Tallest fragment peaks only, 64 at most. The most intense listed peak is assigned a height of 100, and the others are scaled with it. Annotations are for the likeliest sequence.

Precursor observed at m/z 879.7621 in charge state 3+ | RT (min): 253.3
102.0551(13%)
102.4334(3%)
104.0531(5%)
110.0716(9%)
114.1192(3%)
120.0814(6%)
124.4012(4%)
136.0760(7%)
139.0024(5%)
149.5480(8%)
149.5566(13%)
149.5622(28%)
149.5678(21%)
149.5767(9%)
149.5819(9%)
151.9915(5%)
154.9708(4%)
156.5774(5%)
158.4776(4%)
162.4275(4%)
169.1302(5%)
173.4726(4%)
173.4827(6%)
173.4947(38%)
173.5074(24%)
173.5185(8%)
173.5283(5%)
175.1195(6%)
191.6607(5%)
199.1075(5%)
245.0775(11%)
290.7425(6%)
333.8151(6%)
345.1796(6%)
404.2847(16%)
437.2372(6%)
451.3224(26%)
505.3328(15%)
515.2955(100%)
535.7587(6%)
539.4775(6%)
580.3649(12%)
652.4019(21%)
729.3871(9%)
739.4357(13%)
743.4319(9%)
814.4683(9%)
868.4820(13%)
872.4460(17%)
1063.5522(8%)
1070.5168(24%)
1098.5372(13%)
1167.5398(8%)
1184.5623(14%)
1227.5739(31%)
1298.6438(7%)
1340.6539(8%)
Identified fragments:
  175.1195 y1
  515.2955 y5
  729.3871 y7
  1070.5168 y10
  535.7587 y10 2+
  1184.5623 y11
  404.2847 b1
  505.3328 b2
  652.4019 b3
  739.4357 b4
  868.4820 b5
  1098.5372 b7
  1227.5739 b8
  1340.6539 b9
  1167.5398 y11-NH3
  245.0775 internal ED
  102.0551 imm(E)
  120.0814 imm(F)
Interpretation: (tmtpro)-VTFSEDDEIINPEDVDPSVGR
Conf.: good
Mods: a TMTpro tag on the N-terminus
Formula: C107[13C]7H178N26[15N]2O43
Theoretical neutral mass: 2636.2778 Da
Explained intensity: 47%
Cleavages seen: 13 of 20
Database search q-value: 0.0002
Protein's organism: Mus musculus
Residues whose order the peaks leave open: P12-D14, V15-D16, P17-G20

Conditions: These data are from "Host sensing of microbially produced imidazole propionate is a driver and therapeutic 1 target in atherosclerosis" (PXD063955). Source organism: Mus musculus. Digest: trypsin. Instrument: Orbitrap Fusion, HCD.